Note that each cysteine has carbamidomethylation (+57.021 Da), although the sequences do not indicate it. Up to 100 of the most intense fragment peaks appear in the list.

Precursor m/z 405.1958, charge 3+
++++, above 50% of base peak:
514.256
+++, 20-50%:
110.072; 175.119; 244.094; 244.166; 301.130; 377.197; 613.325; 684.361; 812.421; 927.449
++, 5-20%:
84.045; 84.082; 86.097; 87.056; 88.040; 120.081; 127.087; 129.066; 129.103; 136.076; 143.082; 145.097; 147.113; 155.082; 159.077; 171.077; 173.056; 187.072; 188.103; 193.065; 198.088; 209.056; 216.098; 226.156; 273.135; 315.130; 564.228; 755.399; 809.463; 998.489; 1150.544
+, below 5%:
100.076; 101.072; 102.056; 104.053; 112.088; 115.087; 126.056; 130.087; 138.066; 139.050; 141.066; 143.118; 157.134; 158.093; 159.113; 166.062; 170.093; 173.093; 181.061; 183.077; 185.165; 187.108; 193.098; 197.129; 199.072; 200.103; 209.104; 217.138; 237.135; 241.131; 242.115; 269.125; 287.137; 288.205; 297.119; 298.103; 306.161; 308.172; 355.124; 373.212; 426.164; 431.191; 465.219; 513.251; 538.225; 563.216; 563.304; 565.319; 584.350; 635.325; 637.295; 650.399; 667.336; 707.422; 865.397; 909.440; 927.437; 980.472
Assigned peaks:
  87.056 a1+
  88.040 imm. D
  101.072 int GA-CO
  104.053 imm. M
  110.072 imm. H
  112.088 imm. R-NH3
  115.087 int AA-CO
  129.066 int GA
  143.082 int AA
  145.097 int TA-CO
  155.082 int TA-H2O
  158.093 y1-NH3+
  159.077 int AD-CO
  173.056 int DG
  173.093 int TA
  175.119 y1+
  187.072 int AD
  188.103 a2+
  198.088 b2-H2O+
  199.072 b2-NH3+
  200.103 int GAA
  209.104 int HA
  216.098 b2+
  237.135 int VH
  244.094 int ADG
  269.125 b3-H2O+
  287.137 b3+
  306.161 y2+
  308.172 int AVH
  315.130 int ADGA
  377.197 y3+
  514.256 y4+
  613.325 y5+
  667.336 y6-NH3+
  684.361 y6+
  755.399 y7+
  812.421 y8+
  909.440 y9-H2O+
  927.449 y9+
  980.472 y10-H2O+
  998.489 y10+
Proposed peptide: NTADGAAVHAMR - 99%
Modifications: none
Elemental formula: C48H80N18O17S
Mass error: -1.1 ppm
Backbone bonds with an ion: 10 of 11
Measured neutral mass: 1212.566 Da

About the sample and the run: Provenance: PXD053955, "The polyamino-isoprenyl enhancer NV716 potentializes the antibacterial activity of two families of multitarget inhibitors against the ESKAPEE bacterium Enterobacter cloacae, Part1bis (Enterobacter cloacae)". Sample origin: Enterobacter cloacae. Sample details: strain: ATCC 23355; material: cell lysate; extract: streptavidin enrichment of click-labelled proteins. Digestion of the proteins employed trypsin. Instrument | Q Exactive Plus. Peaks come from MaxQuant's processed lists, in which most multiply charged fragments are given as 1+.